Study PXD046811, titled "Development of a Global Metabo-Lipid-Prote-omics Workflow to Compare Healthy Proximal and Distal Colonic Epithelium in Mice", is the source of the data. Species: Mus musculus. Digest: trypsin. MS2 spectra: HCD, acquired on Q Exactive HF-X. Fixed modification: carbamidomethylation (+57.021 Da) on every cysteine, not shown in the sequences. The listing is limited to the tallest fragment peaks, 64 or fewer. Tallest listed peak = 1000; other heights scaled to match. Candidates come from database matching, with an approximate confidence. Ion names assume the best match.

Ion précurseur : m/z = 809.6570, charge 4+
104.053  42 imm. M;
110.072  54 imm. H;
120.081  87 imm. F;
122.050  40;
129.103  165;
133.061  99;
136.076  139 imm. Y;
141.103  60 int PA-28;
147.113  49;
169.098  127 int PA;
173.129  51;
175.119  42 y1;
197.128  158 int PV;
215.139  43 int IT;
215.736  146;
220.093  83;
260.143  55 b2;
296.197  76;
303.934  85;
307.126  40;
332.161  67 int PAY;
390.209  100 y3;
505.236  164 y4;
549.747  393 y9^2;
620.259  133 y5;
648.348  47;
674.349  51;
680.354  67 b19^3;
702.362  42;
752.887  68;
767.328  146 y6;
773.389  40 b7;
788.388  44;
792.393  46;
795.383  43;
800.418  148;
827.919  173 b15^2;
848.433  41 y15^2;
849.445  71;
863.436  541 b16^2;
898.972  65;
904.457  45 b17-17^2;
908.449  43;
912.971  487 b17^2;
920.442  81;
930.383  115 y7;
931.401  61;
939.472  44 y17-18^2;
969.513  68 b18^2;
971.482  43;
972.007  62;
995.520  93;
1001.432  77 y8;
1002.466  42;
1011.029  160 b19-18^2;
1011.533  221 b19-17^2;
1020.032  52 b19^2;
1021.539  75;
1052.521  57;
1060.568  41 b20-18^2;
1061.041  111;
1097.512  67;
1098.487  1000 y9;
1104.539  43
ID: MKEIAEAYLGHPVTNAVITVPAYFN[Deamidated]DSQR
Chance of being right: 98%
Alternative assignments: none
Modifications: deamidation on N25
Chemical formula: C145H223N37O45S
Theoretical neutral mass: 3234.6019 Da
Precursor error: -0.9 ppm
Cleavages seen: 16 of 28
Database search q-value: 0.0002
Observed mass: 3234.599 Da
Order not fixed by the main ion series: M1-K2, E3-A7, Y8-T14, S27-Q28